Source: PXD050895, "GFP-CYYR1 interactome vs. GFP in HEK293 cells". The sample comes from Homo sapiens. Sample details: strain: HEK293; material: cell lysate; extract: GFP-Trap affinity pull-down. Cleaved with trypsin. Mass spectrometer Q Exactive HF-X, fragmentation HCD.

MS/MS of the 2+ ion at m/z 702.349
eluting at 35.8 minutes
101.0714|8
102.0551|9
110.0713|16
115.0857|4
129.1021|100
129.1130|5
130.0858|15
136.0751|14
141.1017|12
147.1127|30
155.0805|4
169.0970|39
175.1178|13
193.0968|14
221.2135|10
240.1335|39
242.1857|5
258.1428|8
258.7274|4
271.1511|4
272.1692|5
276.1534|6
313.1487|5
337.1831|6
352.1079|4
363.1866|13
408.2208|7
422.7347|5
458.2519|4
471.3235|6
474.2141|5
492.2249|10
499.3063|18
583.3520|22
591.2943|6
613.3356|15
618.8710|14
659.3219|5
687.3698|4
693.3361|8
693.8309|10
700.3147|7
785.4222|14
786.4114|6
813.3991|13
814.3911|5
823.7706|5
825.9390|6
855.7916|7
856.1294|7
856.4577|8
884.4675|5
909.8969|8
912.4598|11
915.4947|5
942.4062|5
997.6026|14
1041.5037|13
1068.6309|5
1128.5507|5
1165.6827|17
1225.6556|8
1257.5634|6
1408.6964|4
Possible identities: {"NREWNIVESEK": 0.99}
Mods: none | Formula: C60H94N18O21 | Theoretical neutral mass: 1402.6841 Da | Intensity explained: 40% | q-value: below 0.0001 | Protein's organism: Homo sapiens | Observed mass: 1402.683 Da
Assignments: 102.0551: immonium E, 129.1021: y1-H2O, 129.1130: immonium R, 130.0858: y1-NH3, 147.1127: y1, 258.1428: y2-H2O, 271.1511: b2, 276.1534: y2, 363.1866: y3, 474.2141: y4-H2O, 492.2249: y4, 591.2943: y5, 693.3361: prec-H2O++, 693.8309: prec-NH3++, 700.3147: b5, 813.3991: b6, 884.4675: a7, 912.4598: b7, 1041.5037: b8, 1128.5507: b9, 1257.5634: b10